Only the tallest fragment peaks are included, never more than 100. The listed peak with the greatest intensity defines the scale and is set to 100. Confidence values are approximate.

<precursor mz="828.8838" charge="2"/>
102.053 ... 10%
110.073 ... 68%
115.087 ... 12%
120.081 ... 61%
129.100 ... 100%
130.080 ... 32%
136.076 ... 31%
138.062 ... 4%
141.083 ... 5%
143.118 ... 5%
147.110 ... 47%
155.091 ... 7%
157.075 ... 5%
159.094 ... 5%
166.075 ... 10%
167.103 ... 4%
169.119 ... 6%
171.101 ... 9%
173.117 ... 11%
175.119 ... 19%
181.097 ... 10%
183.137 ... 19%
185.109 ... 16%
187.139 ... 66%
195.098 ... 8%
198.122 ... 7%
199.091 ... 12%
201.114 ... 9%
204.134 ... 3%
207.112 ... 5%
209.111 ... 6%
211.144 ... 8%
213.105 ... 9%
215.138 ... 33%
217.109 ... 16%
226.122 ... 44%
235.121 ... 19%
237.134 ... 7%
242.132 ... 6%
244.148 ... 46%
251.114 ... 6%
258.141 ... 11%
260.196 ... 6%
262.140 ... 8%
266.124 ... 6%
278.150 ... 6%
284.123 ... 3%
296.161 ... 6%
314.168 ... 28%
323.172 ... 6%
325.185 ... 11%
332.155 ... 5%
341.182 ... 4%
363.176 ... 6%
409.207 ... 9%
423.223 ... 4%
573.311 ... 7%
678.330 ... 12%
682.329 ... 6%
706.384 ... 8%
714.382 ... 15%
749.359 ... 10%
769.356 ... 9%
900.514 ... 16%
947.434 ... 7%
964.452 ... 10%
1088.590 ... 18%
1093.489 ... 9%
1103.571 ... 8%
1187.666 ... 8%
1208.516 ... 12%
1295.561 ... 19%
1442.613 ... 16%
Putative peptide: TLFSDENTASSDEIK
Confidence in the match: tentative, 50%
Alternatives: TLFSDENTASSDELK [tentative, 50%]
The sequence fits with Ile and with Leu.
Identified fragments (best match):
129.100 y1-H2O
187.139 a2
120.081 immonium F
147.110 y1
215.138 b2
1295.561 y12
1442.613 y13
678.330 y6
1208.516 y11
964.452 y9
749.359 y7
102.053 immonium E
769.356 y14-H2O 2+
1093.489 y10
947.434 y9-NH3
260.196 y2

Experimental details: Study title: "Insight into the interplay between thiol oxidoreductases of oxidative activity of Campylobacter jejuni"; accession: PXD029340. Sample: Campylobacter jejuni subsp. jejuni 81116. Recorded for this sample: strain: 81116; genome: CP000814; material: cells; extract: periplasmic proteins (osmotic shock, TCA precipitation); medium: BHI with 5% fetal bovine serum; time: 16-18 h; setting: microaerobic, 37 °C. Protein cleavage by trypsin. For these measurements the instrument was Q Exactive.